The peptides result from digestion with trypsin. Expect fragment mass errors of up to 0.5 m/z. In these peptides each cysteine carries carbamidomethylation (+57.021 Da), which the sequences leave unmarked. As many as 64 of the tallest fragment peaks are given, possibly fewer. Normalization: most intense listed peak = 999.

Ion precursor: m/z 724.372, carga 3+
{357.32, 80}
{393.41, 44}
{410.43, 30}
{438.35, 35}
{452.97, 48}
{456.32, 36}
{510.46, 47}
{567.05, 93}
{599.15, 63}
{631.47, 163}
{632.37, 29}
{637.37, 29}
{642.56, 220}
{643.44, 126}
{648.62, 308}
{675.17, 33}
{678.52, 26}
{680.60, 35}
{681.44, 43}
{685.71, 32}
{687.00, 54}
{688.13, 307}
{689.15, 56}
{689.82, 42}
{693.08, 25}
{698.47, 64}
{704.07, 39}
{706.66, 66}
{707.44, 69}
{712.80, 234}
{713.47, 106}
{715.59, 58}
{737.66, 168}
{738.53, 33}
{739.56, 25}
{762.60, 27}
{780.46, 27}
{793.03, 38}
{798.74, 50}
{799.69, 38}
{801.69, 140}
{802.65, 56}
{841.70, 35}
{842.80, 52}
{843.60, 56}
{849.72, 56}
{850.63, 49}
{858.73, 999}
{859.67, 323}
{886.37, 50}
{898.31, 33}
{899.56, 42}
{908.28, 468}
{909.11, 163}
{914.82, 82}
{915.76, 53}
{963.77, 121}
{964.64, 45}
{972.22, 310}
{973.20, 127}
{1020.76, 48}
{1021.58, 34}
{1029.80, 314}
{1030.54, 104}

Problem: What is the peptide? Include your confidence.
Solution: IDQVNQVLELDRENTGTAR
Probability correct: 0.99
Alternative assignments: none found

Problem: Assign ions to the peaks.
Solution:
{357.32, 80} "b3"
{393.41, 44} "none"
{410.43, 30} "none"
{438.35, 35} "none"
{452.97, 48} "none"
{456.32, 36} "b4"
{510.46, 47} "none"
{567.05, 93} "y10(2+)"
{599.15, 63} "none"
{631.47, 163} "y11(2+)"
{632.37, 29} "none"
{637.37, 29} "none"
{642.56, 220} "none"
{643.44, 126} "none"
{648.62, 308} "y17(3+)"
{675.17, 33} "none"
{678.52, 26} "none"
{680.60, 35} "none"
{681.44, 43} "none"
{685.71, 32} "none"
{687.00, 54} "none"
{688.13, 307} "y12(2+)"
{689.15, 56} "none"
{689.82, 42} "none"
{693.08, 25} "none"
{698.47, 64} "b6"
{704.07, 39} "none"
{706.66, 66} "none"
{707.44, 69} "none"
{712.80, 234} "b12(2+)"
{713.47, 106} "none"
{715.59, 58} "none"
{737.66, 168} "y13(2+)"
{738.53, 33} "none"
{739.56, 25} "none"
{762.60, 27} "none"
{780.46, 27} "none"
{793.03, 38} "none"
{798.74, 50} "none"
{799.69, 38} "none"
{801.69, 140} "y14(2+)"
{802.65, 56} "none"
{841.70, 35} "none"
{842.80, 52} "none"
{843.60, 56} "none"
{849.72, 56} "none"
{850.63, 49} "none"
{858.73, 999} "y15(2+)"
{859.67, 323} "none"
{886.37, 50} "none"
{898.31, 33} "none"
{899.56, 42} "none"
{908.28, 468} "y16(2+)"
{909.11, 163} "none"
{914.82, 82} "none"
{915.76, 53} "none"
{963.77, 121} "b17(2+)"
{964.64, 45} "none"
{972.22, 310} "y17(2+)"
{973.20, 127} "none"
{1020.76, 48} "none"
{1021.58, 34} "none"
{1029.80, 314} "y18(2+)"
{1030.54, 104} "none"

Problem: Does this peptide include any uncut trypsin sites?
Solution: Missed after R12; count 1.

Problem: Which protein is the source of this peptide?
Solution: COP9 signalosome complex subunit 2 (A0A8W8HM86), residues 412 to 430 (other genes whose proteins hold it: 2).

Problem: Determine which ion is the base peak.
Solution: m/z: 858.73 | Ion: y15(2+) | Description: the last 15 residues (NQVLELDRENTGTAR), charge 2+